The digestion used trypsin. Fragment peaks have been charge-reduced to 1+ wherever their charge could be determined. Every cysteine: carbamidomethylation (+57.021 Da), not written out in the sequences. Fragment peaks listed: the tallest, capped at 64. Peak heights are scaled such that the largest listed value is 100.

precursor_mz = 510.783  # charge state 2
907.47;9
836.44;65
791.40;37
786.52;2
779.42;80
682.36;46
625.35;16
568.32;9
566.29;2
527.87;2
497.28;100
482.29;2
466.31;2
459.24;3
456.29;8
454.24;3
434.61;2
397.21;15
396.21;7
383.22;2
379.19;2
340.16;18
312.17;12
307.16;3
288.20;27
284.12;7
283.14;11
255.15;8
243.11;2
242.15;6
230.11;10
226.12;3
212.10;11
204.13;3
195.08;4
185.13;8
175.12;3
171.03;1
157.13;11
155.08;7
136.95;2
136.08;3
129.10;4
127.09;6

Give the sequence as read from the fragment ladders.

The precursor ion (m/z 510.783, charge 2+) has a neutral mass of 1019.551 Da.

From a start of water plus a proton (19.018), the y ions read from the C-terminal end:
y1 175.12: +156.10 = R
y(n) 497.28: +322.16 = an open gap
y(n) 568.32: +71.04 = A
y(n) 625.35: +57.03 = G
y(n) 682.36: +57.01 = G
y(n) 779.42: +97.06 = P
y(n) 836.44: +57.02 = G
y(n) 907.47: +71.03 = A
Interval from the last y ion to the full peptide (MH+): 113.09 = L/I

b series read N-terminus first; origin at a proton (1.007):
b2 185.13: +184.12 = a mass that would fit A + L/I
b3 242.15: +57.02 = G

These singly charged ions give only part of the sequence: LAGPGGA[gap 322.16]R. L is written for L/I.

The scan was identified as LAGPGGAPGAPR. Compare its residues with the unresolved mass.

322.16 = PGAP (calculated 322.164)
Whole peptide: calculated 1019.551 Da, measured 1019.551.

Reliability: 99%
What each peak is: 127.09 -> int. GP-CO | 155.08 -> int. GP | 157.13 -> a2 | 175.12 -> y1 | 185.13 -> b2 | 212.10 -> int. GPG | 226.12 -> int. AGP | 242.15 -> b3 | 255.15 -> y2-NH3 | 283.14 -> int. AGPG | 454.24 -> y11++ | 497.28 -> y5 | 568.32 -> y6 | 625.35 -> y7 | 682.36 -> y8 | 779.42 -> y9 | 836.44 -> y10 | 907.47 -> y11